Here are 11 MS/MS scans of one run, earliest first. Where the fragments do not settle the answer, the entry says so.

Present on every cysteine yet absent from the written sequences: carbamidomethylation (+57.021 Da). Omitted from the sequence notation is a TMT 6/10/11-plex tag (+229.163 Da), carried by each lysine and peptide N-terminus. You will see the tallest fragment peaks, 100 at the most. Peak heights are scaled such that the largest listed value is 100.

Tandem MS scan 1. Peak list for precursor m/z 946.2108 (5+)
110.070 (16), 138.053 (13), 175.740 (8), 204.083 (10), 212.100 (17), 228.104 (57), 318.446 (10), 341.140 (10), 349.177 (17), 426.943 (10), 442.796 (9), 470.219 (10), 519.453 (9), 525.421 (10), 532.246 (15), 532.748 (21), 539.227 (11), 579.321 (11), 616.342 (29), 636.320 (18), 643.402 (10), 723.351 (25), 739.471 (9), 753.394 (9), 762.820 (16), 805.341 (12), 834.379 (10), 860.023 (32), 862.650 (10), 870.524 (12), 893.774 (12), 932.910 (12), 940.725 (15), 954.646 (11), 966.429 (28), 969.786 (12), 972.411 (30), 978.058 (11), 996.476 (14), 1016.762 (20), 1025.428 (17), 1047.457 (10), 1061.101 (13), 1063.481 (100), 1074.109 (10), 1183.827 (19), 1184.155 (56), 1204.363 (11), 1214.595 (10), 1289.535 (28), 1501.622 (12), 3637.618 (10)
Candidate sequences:
* DSLAHQDTCEN(+0.98)DREEREFDPSGVESTQADLPNESSSLSSR via the M+2 peak	about even
Precursor neutral mass: 4726.018 Da (M+2 peak)
Peak labels:
110.07,Imm-H
341.14,int PNE
349.18,y3+
470.22,int PSGVE
532.25,y10++
532.75,y10++ iso1
616.34,b4+
636.32,y6+
723.35,y7+
753.39,b5+
834.38,y8-H2O+
860.02,b19+++
966.43,y9+
996.48,b7+
1063.48,y10+
1183.83,b29+++
1184.16,b29+++ iso1
1289.54,b19++
1501.62,b11+

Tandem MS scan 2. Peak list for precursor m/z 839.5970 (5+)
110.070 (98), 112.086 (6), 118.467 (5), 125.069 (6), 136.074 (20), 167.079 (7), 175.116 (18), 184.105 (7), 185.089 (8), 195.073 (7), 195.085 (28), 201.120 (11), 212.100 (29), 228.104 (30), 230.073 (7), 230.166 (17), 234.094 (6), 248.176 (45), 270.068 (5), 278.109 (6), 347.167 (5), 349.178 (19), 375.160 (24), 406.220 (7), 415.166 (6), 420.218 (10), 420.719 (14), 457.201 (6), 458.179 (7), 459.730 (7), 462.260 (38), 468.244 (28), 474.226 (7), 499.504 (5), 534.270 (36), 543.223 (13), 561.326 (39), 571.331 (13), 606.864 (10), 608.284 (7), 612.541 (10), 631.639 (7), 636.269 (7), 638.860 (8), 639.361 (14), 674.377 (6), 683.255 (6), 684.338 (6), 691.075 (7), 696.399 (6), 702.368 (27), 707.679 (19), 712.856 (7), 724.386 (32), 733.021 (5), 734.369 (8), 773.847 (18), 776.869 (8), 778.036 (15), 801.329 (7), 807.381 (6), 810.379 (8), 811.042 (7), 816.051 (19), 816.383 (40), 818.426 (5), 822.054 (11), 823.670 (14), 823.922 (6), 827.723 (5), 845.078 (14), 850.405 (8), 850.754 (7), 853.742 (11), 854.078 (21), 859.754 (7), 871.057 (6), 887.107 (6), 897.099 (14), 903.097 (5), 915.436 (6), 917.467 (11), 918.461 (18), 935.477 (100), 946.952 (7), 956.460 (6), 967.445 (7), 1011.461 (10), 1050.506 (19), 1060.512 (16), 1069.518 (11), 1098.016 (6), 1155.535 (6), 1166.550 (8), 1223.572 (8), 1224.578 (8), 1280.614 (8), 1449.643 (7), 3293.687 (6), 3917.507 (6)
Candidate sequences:
* HGGYQPSDEHKT(-18.01)DLNPDNLQGGDDLDPNYVLSSR	less likely
* HGGYQPSD(-18.01)EHKTDLNPDNLQGGDDLDPNYVLSSR	less likely
* HGGYQPSDEHKTD(-18.01)LNPDNLQGGDDLDPNYVLSSR	less likely
Localization is not certain.
Precursor neutral mass: 4192.949 Da
Peak labels (top candidate):
110.07,Imm-H
112.09,Imm-R-NH3
136.07,Imm-Y
175.12,y1+
230.07,int GGD
230.17,intact tag
278.11,int GGY
349.18,y3+
375.16,int PNY
459.73,y8-NH3++
462.26,y4+
468.24,y8++
474.23,int PNYV
561.33,y5+
631.64,b13+++
724.39,y6+
778.04,b17+++
816.05,b18+++
816.38,b18+++ iso1
853.74,b19+++
854.08,b19+++ iso1
915.44,b21+++
917.47,y8-H2O+
935.48,y8+
946.95,b13++
956.46,b7+
1050.51,y9+
1060.51,b15++
1166.55,b17++
1223.57,b18++

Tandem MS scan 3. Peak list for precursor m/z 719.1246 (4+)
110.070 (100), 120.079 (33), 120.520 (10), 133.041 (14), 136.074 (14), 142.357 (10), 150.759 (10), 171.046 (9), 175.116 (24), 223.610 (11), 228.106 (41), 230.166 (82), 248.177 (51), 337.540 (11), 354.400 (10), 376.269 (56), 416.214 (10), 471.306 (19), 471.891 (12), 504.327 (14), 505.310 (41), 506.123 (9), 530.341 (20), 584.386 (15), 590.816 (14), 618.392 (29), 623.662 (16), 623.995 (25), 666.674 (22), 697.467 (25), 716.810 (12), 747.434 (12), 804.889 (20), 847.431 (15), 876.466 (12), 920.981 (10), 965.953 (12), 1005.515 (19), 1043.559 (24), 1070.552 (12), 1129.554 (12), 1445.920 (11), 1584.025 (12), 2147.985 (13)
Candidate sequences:
* LQLLCGEHKSEN(+0.98)EEELEK	highly likely
Modifications: deamidation on N12
Elemental formula: C115[13C]12H208N27[15N]3O42S
Theoretical neutral mass: 2872.5097 Da
Precursor error: -14.0 ppm
Bond coverage: 11 of 17
Protein's organism: Mus musculus
Precursor neutral mass: 2872.469 Da
Order not shown by the fragments: L1-Q2, C5-E7, K9-N12
Peak labels:
110.07,Imm-H
133.04,Imm-C(cam)
230.17,intact tag
376.27,y1+
471.31,b2+
505.31,y2+
584.39,b3+
590.82,b8++
618.39,y3+
623.66,b12+++
624.00,b12+++ iso1
666.67,b13+++
697.47,b4+
747.43,y4+
847.43,y10++
876.47,y5+
1005.52,y6+
1043.56,b7+

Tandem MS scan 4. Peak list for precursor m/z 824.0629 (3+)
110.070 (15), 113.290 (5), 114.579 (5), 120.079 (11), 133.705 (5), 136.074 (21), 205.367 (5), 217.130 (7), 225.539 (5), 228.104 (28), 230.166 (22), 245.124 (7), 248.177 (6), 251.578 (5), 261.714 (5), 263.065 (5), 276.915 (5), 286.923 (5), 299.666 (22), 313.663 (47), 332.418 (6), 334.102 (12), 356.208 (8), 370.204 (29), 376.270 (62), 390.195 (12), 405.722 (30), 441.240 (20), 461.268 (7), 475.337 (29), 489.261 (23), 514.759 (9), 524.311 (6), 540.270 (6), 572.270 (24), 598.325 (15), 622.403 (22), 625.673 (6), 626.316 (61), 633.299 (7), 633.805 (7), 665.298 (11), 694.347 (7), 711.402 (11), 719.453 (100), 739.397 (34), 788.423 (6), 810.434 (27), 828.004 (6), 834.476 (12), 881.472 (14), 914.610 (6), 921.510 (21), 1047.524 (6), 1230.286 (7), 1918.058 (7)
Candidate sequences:
* CVHLAAM(+15.99)DAN(+0.98)GYSDPFVK	highly likely
Modifications: oxidation on M7 and deamidation on N10
Elemental formula: C103[13C]8H170N24[15N]2O33S2
Theoretical neutral mass: 2469.2074 Da
Precursor error: -16.4 ppm
Bond coverage: 15 of 17
Protein's organism: Mus musculus
Precursor neutral mass: 2469.167 Da
Order not shown by the fragments: A9-N10, G11-Y12
Peak labels:
110.07,Imm-H
120.08,Imm-F
136.07,Imm-Y
217.13,int PF-CO
230.17,intact tag
245.12,int PF
263.07,int M(+15.99)D
313.66,b3++
334.10,int AM(+15.99)D
370.20,b4++
376.27,y1+
390.20,b1+
405.72,b5++
441.24,b6++
475.34,y2+
489.26,b2+
514.76,b7++
572.27,b8++
598.33,a3+
622.40,y3+
626.32,b3+
665.30,b10++
711.40,a4+
719.45,y4+
739.40,b4+
810.43,b5+
834.48,y5+
881.47,b6+
921.51,y6+

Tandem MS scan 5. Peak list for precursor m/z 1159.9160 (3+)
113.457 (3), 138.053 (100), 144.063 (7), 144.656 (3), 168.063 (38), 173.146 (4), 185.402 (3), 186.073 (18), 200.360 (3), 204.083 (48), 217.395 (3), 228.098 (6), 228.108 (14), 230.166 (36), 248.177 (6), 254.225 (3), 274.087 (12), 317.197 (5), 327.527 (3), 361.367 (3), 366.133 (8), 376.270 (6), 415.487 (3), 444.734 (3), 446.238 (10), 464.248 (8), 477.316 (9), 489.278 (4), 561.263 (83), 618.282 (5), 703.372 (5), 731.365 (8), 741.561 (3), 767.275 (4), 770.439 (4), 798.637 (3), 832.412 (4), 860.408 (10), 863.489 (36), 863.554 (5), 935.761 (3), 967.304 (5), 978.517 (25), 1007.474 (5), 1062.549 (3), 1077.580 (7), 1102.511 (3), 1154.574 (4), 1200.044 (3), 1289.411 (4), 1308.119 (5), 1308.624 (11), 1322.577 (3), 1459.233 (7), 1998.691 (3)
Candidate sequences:
* SEN(+0.98)GLEFTSSGSANTETTKVN(+0.98)GSLETK	highly likely
Modifications: deamidation on N3 and deamidation on N21
Elemental formula: C138[13C]12H244N33[15N]3O57
Theoretical neutral mass: 3476.7615 Da
Precursor error: -10.1 ppm
Bond coverage: 12 of 26
Protein's organism: Mus musculus
Precursor neutral mass: 3476.726 Da
Order not shown by the fragments: T8-K19, G22-E25
Peak labels:
230.17,intact tag
317.20,b1+
376.27,y1+
446.24,b2+
477.32,y2+
561.26,b3+
618.28,b4+
703.37,a5+
731.37,b5+
832.41,a6+
860.41,b6+
863.49,y6+
978.52,y7+
1007.47,b7+
1077.58,y8+
1308.12,b21++
1308.62,b21++ iso1
1322.58,b11-NH3+
1459.23,y24++

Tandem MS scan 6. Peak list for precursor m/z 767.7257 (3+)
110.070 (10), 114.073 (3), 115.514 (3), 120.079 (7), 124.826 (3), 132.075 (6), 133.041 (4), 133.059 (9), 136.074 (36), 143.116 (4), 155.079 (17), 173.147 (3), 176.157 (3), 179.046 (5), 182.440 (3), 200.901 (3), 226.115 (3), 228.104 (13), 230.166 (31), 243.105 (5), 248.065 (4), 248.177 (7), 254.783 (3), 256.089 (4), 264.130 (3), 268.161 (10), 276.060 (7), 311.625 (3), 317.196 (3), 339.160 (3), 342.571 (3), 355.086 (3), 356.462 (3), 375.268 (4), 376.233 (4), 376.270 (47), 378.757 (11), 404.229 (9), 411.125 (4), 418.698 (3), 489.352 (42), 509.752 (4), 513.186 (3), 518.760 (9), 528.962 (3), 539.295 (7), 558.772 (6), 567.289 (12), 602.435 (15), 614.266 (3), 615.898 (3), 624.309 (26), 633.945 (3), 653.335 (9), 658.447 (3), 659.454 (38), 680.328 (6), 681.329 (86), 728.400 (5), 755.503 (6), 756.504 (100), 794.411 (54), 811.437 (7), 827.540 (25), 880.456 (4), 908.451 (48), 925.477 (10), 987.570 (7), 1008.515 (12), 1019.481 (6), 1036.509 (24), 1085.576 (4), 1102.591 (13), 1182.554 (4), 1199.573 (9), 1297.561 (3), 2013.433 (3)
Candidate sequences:
* SSYGGLNQYN(+0.98)CAPGLLK	highly likely
Modifications: deamidation on N10
Elemental formula: C96[13C]8H163N23[15N]2O31S
Theoretical neutral mass: 2300.1877 Da
Precursor error: -14.1 ppm
Bond coverage: 16 of 16
Protein's organism: Mus musculus
Precursor neutral mass: 2300.155 Da
Order not shown by the fragments: none
Peak labels:
133.04,Imm-C(cam)
136.07,Imm-Y
155.08,int PG
226.12,int APG
230.17,intact tag
243.11,int NQ
248.07,int N(+0.98)C-CO
268.16,int PGL
276.06,int N(+0.98)C
317.20,b1+
376.23,a2+
376.27,y1+
378.76,y5++
404.23,b2+
489.35,y2+
539.30,a3+
567.29,b3+
602.44,y3+
624.31,b4+
653.34,a5+
659.45,y4+
681.33,b5+
756.50,y5+
794.41,b6+
827.54,y6+
880.46,a7+
908.45,b7+
987.57,y7+
1008.52,a8+
1019.48,b8-NH3+
1036.51,b8+
1085.58,y8-NH3+
1102.59,y8+
1182.55,b9-NH3+
1199.57,b9+
1297.56,b10-NH3+

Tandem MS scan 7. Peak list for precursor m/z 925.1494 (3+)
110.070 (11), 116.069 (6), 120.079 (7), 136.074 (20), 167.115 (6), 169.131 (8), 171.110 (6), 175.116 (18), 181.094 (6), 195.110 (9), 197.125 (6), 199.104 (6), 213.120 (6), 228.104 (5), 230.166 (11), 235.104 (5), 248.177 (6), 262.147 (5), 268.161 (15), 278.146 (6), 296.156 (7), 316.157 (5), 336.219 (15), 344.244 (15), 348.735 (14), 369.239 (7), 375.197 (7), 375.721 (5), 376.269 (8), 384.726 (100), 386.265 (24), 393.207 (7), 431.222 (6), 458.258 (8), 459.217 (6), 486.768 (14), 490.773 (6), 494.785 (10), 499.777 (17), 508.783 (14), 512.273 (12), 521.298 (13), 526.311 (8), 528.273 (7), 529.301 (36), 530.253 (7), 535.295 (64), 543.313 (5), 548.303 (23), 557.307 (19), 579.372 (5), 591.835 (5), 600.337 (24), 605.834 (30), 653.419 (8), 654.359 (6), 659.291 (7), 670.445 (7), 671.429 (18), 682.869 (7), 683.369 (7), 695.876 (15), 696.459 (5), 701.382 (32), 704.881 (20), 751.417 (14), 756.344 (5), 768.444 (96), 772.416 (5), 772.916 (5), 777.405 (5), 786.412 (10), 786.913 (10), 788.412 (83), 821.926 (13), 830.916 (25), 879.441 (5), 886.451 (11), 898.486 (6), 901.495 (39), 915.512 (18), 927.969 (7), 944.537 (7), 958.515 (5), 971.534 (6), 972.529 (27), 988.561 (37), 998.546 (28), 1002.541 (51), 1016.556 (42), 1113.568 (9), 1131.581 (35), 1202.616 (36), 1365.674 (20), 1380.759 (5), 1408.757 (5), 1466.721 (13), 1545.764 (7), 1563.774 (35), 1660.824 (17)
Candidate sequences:
* RPLGN(+0.98)FTPPPTYAETLSTAPVASR	almost certain
Modifications: deamidation on N5
Elemental formula: C122[13C]4H198N31[15N]O38
Theoretical neutral mass: 2772.4649 Da
Precursor error: -13.9 ppm
Bond coverage: 19 of 23
Protein's organism: Mus musculus
Precursor neutral mass: 2772.426 Da
Order not shown by the fragments: P2-G4, P20-A22
Peak labels:
120.08,Imm-F
136.07,Imm-Y
167.12,int PP-CO
169.13,int PV-CO
171.11,int LG
175.12,y1+
181.09,int TP-H2O
195.11,int PP
197.13,int PV
199.10,int TP
230.17,intact tag
235.10,int YA
262.15,y2+
268.16,int PLG
278.15,int TPP-H2O
296.16,int TPP
316.16,y3-NH3+
375.72,b5-H2O++
384.73,b5++
386.27,b1+
393.21,int TPPP
458.26,b6++
459.22,int PPTY
499.78,b7-H2O++
508.78,b7++
512.27,y5-NH3+
529.30,y5+
530.25,int PLGN(+0.98)F
548.30,b8-H2O++
557.31,b8++
579.37,b3-NH3+
600.34,y6+
605.83,b9++
653.42,b4+
654.36,b10++
659.29,int PPTYAE
683.37,y7-H2O+
695.88,b11-H2O++
701.38,y7+
704.88,b11++
751.42,b5-NH3+
768.44,b5+
777.41,b12-H2O++
786.41,b12++
786.91,b12++ iso1
788.41,y8+
821.93,b13++
830.92,y16++
879.44,y17++
886.45,b14++
898.49,b6-NH3+
901.50,y9+
915.51,b6+
927.97,b15-H2O++
988.56,a7+
998.55,b7-H2O+
1002.54,y10+
1016.56,b7+
1113.57,y11-H2O+
1131.58,y11+
1202.62,y12+
1365.67,y13+
1380.76,a11+
1408.76,b11+
1466.72,y14+
1545.76,y15-H2O+
1563.77,y15+
1660.82,y16+

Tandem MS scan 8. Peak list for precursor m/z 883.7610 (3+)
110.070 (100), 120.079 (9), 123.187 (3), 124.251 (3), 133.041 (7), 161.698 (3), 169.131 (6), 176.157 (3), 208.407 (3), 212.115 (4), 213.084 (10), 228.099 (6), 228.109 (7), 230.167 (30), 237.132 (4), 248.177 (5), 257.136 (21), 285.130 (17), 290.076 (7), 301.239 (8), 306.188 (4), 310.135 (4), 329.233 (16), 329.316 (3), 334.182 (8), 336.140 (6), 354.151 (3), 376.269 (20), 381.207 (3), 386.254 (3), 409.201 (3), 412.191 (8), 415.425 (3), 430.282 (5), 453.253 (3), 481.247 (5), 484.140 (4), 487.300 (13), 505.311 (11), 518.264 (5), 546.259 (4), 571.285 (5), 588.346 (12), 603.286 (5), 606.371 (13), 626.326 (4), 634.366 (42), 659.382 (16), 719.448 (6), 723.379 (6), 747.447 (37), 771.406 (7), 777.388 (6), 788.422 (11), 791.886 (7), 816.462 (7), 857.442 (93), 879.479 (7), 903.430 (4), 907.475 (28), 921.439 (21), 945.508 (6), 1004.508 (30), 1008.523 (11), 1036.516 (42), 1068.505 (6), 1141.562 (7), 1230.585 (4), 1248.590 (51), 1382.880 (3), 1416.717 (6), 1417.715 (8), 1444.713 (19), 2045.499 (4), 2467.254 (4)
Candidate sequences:
* VTGFLCEPDPVHFS(-18.01)EAM(+15.99)EK	more likely than not
* VTGFLCEPDPVHFSE(-18.01)AM(+15.99)EK	less likely
Localization is not certain.
Protein's organism: Mus musculus
Precursor neutral mass: 2648.261 Da
Peak labels (top candidate):
110.07,Imm-H
120.08,Imm-F
133.04,Imm-C(cam)
213.08,int PD
230.17,intact tag
237.13,int VH
257.14,int HF-CO
285.13,int HF
290.08,int CE
301.24,a1+
310.14,int PDP
329.23,b1+
334.18,int PVH
336.14,int HFS(-18.01)-H2O
354.15,int HFS(-18.01)
376.27,y1+
409.20,int PDPV
430.28,b2+
481.25,int PVHF
487.30,b3+
505.31,y2+
546.26,int PDPVH
571.29,y8-CH4SO++
588.35,y3-CH4SO+
603.29,y8++
606.37,a4+
634.37,b4+
659.38,y4-CH4SO+
719.45,a5+
723.38,y4+
747.45,b5+
788.42,y5-CH4SO+
857.44,y6-CH4SO+
879.48,a6+
903.43,y6-H2O+
907.48,b6+
921.44,y6+
1004.51,y7-CH4SO+
1008.52,a7+
1036.52,b7+
1068.51,y7+
1141.56,y8-CH4SO+
1230.59,b9-H2O+
1248.59,b9+
1416.72,a11+
1417.72,a11+ iso1
1444.71,b11+

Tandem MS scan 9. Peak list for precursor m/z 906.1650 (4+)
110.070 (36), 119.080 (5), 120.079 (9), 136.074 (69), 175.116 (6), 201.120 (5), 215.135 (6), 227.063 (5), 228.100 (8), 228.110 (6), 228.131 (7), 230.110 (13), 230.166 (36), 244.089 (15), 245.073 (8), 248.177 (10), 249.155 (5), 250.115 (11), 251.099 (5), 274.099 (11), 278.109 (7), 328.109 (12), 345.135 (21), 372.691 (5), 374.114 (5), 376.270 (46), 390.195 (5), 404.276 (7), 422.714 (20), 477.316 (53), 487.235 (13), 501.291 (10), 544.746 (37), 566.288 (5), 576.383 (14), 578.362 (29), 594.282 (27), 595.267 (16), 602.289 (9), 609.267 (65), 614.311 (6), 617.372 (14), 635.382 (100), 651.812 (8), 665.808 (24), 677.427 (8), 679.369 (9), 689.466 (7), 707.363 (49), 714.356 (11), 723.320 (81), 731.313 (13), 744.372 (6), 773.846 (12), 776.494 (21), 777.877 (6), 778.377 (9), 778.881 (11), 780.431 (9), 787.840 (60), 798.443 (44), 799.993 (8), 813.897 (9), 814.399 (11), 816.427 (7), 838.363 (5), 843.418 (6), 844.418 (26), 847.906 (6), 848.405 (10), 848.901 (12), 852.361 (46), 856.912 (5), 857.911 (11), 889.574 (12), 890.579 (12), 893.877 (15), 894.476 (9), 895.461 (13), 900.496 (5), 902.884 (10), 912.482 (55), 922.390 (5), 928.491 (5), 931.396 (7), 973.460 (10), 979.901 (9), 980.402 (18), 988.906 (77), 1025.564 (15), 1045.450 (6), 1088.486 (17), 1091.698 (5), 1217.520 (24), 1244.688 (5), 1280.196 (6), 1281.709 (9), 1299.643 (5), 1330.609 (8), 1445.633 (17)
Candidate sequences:
* CGFIHEDELDEETGDITQN(+0.98)YINYGTTK	more likely than not
* CGFIHEDELDEETGDITQ(+0.98)NYINYGTTK	less likely
* CGFIHEDELDEETGDITQNYINYGTTK via the M+1 peak	less likely
Deamidation and a 13C precursor both add about 1 Da.
Protein's organism: Mus musculus
Precursor neutral mass: 3620.631 Da
Peak labels (top candidate):
110.07,Imm-H
120.08,Imm-F
136.07,Imm-Y
215.14,int IT
227.06,int ED-H2O
228.13,int IN
230.11,int TQ
230.17,intact tag
244.09,int QN(+0.98)
245.07,int ED
250.12,int NY-CO
274.10,int TGD
278.11,int NY
345.14,int TQN(+0.98)
374.11,int EDE
376.27,y1+
390.20,b1+
422.71,b5++
477.32,y2+
487.24,b6++
544.75,b7++
566.29,a3+
578.36,y3+
594.28,b3+
609.27,b8++
617.37,y4-H2O+
635.38,y4+
665.81,b9++
679.37,a4+
707.36,b4+
723.32,b10++
780.43,y5-H2O+
787.84,b11++
798.44,y5+
816.43,a5+
844.42,b5+
852.36,b12++
893.88,b13-H2O++
894.48,y6-H2O+
895.46,y6-NH3+
902.88,b13++
912.48,y6+
922.39,b14-H2O++
931.40,b14++
973.46,b6+
979.90,b15-H2O++
980.40,b15-H2O++ iso1
988.91,b15++
1025.56,y7+
1045.45,b16++
1088.49,b7+
1217.52,b19++
1330.61,b9+
1445.63,b10+

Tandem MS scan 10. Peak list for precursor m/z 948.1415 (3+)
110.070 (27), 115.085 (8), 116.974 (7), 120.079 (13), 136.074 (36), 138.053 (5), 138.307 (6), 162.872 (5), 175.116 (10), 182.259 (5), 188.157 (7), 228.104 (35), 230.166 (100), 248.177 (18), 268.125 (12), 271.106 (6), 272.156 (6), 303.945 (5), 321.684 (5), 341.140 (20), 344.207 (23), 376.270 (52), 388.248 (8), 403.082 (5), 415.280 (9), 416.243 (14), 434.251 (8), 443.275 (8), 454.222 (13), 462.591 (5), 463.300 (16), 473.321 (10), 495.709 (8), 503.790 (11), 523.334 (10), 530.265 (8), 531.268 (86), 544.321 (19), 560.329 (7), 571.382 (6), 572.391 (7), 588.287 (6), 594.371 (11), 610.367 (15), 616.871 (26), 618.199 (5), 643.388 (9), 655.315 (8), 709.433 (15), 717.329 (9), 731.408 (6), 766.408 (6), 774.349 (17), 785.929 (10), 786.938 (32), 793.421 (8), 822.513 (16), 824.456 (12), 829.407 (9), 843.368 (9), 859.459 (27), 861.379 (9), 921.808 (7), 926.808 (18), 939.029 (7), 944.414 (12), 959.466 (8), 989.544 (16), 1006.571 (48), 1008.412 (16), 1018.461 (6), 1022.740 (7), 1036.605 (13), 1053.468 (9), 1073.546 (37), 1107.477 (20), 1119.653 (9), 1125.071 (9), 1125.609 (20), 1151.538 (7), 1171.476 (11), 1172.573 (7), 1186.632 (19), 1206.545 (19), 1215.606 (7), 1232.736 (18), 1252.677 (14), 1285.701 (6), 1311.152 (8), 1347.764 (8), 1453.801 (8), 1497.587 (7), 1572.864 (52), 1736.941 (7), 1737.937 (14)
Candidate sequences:
* WN(+0.98)GEGSM(+15.99)YVPQDLLPVYRDK	almost certain
Modifications: deamidation on N2 and oxidation on M7
Elemental formula: C123[13C]8H198N28[15N]2O38S
Theoretical neutral mass: 2841.4413 Da
Precursor error: -13.6 ppm
Bond coverage: 14 of 19
Protein's organism: Mus musculus
Precursor neutral mass: 2841.403 Da
Order not shown by the fragments: P10-Q11, P15-D19
Peak labels:
136.07,Imm-Y
230.17,intact tag
341.14,int PQD
376.27,y1+
388.25,a1+
416.24,b1+
454.22,int PQDL
503.79,y6++
531.27,b2+
560.33,y7++
588.29,b3+
616.87,y8++
717.33,b4+
774.35,b5+
786.94,y11++
793.42,y4-NH3+
843.37,b6-H2O+
861.38,b6+
926.81,prec-CH4SO+++
944.41,b7-CH4SO+
989.54,y6-NH3+
1006.57,y6+
1008.41,b7+
1107.48,b8-CH4SO+
1119.65,y7+
1171.48,b8+
1206.55,b9-CH4SO+
1232.74,y8+
1347.76,y9+
1572.86,y11+

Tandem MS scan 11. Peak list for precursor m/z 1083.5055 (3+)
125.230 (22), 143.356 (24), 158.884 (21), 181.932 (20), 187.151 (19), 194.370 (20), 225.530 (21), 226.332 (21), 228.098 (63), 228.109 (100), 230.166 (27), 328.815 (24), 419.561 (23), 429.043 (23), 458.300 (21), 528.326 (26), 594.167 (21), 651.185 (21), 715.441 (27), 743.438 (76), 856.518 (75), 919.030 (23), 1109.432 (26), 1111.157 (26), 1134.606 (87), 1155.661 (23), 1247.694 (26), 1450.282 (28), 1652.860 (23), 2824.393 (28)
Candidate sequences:
* LLASEIYDILQSSN(+0.98)LADGDSFNEM(+15.99)NSR	less likely
* LLASEIYDILQSSNLADGDSFN(+0.98)EM(+15.99)NSR	less likely
Precursor neutral mass: 3247.495 Da
Peak labels (top candidate):
743.44,b5+
856.52,b6+
1134.61,b8+
1247.69,b9+

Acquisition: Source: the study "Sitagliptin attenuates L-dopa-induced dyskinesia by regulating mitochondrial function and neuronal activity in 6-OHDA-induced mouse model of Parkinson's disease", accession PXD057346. Sample species: Mus musculus. Striatal proteins digested on S-Trap with trypsin/LysC, TMT 11-plex labelled, pooled, high-pH reversed-phase fractionated into 24 fractions; nanoLC on C18 with Orbitrap Exploris 240 plus FAIMS Pro (CV -45/-60), HCD MS/MS. Conditions of this sample: run type: fraction series; material: striatum; mixed conditions: vehicle + L-dopa and sitagliptin + L-dopa; fraction: fraction 05. Cleaved with trypsin. Instrument: Orbitrap Exploris 240; fragmentation: HCD.